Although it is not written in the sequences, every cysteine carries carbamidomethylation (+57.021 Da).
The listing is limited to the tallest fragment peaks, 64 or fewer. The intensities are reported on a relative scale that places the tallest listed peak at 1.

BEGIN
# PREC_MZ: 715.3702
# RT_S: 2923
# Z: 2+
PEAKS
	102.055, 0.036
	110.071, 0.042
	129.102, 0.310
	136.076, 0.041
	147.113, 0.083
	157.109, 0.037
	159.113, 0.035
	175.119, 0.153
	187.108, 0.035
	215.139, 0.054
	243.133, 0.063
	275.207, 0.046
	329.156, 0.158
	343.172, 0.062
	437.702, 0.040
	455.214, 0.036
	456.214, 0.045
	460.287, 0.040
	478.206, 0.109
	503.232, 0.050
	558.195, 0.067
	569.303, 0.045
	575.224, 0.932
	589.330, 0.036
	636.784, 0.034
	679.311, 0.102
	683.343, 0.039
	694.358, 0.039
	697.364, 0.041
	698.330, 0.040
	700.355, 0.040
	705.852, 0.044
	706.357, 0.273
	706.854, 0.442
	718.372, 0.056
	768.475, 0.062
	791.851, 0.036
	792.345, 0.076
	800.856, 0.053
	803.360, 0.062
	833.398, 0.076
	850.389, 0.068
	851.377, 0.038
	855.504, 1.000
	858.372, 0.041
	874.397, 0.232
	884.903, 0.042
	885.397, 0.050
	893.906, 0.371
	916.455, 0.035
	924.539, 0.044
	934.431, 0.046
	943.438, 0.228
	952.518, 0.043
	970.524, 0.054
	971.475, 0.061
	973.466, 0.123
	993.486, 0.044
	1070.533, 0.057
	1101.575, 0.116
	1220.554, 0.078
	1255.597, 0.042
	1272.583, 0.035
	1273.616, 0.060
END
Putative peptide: RGDMN[+0.9840]SPVLVGGAR
Confidence: probable, 90%
Elemental formula: C58H100N20O20S | Error: +8.0 ppm | Observed mass: 1428.726 Da
Labelled peaks:
y9: 855.504
b5: 575.224
p-NH3(2+): 706.854
p-H2O(2+): 706.357
b3: 329.156
y1: 175.119
y11: 1101.575
b5-NH3: 558.195
y4-NH3: 343.172
y8: 768.475
b9: 971.475
y13: 1273.616
b10: 1070.533
y10: 970.524
y10-H2O: 952.518
b13: 1255.597
b8: 858.372
y1-H2O: 157.109

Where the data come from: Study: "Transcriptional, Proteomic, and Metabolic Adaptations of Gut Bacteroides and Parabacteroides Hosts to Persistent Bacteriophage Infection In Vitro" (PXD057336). Proteins were proteolysed with trypsin. Peptides were fragmented with HCD and the spectra were recorded on Orbitrap Exploris 480.